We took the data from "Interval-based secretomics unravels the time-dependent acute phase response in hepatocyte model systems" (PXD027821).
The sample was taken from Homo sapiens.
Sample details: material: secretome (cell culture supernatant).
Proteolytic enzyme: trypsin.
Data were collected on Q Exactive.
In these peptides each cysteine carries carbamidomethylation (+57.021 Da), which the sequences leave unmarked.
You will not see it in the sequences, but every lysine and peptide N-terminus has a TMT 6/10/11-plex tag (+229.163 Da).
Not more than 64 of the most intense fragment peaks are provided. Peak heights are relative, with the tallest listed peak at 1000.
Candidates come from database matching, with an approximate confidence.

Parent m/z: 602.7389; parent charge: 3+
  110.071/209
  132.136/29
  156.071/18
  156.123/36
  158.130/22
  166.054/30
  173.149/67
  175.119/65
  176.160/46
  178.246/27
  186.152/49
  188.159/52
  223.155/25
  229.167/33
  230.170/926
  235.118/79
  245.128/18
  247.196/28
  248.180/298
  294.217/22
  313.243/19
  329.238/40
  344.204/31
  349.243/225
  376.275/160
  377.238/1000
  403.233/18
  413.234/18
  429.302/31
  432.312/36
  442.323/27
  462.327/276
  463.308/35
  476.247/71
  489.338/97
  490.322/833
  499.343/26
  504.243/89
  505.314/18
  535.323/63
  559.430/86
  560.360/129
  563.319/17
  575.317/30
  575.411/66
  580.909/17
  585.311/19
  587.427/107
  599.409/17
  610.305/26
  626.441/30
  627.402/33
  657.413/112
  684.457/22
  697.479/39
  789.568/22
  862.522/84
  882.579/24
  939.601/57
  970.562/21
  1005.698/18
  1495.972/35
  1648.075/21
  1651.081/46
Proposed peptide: KKPFIEK (highly likely)
Mods: only the fixed ones | Molecular formula: C75[13C]16H152N14[15N]4O18 | Error: -0.1 ppm | Protein: Protein LTV1 homolog (LTV1, Q96GA3)
Annotation:
m/z 230.170: tag ion
m/z 294.217: b1²⁺
m/z 376.275: y1
m/z 505.314: y2
m/z 559.430: a1
m/z 587.427: b1
m/z 862.522: y5